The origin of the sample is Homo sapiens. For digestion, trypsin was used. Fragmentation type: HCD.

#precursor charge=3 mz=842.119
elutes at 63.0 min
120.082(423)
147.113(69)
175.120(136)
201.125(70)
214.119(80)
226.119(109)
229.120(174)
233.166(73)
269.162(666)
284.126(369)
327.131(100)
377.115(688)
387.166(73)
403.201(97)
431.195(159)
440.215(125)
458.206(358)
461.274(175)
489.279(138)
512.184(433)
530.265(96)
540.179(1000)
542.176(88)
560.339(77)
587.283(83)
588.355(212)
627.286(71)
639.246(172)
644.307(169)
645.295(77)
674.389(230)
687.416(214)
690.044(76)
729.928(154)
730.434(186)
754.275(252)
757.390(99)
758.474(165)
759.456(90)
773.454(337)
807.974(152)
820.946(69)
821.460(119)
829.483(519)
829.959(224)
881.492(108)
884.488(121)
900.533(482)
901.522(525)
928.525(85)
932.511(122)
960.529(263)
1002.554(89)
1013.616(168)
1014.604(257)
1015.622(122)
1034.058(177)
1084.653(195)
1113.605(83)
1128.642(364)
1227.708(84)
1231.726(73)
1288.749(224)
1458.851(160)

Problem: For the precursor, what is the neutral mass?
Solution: First m/z − 1.00728, then × 3: 2523.335 Da.

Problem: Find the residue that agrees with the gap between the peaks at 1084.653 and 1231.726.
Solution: Here the gap is 147.073, a match for phenylalanine (F) with its residue mass of 147.068.

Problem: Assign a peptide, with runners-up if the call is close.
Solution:
* LDAGTFGTM[+15.9949]GVGLGFAIAAAVVAKDR, 0.99

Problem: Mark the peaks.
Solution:
m/z 120.082: immonium F
m/z 175.120: y1
m/z 201.125: a2
m/z 214.119: internal-GVG
m/z 229.120: b2
m/z 440.215: b5-H2O
m/z 489.279: y4
m/z 587.283: b6-H2O
m/z 588.355: y5
m/z 644.307: b7-H2O
m/z 687.416: y6
m/z 729.928: y15 2+
m/z 730.434: y15 2+ 13C
m/z 807.974: y17 2+
m/z 881.492: y18 2+
m/z 900.533: y9
m/z 928.525: y20-CH4SO 2+
m/z 960.529: y20 2+
m/z 1013.616: y10
m/z 1034.058: y21 2+
m/z 1084.653: y11
m/z 1231.726: y12
m/z 1288.749: y13
m/z 1458.851: y15

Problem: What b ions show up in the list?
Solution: b2.

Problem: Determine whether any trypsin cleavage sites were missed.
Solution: n = 1; after K24.

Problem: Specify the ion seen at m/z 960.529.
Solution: That peak, m/z 960.529, is y20 2+: the last 20 residues (GTMGVGLGFAIAAAVVAKDR), charge 2+.

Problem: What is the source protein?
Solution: 2-hydroxyacyl-CoA lyase 1 (HACL1, Q9UJ83), residues 418 to 443.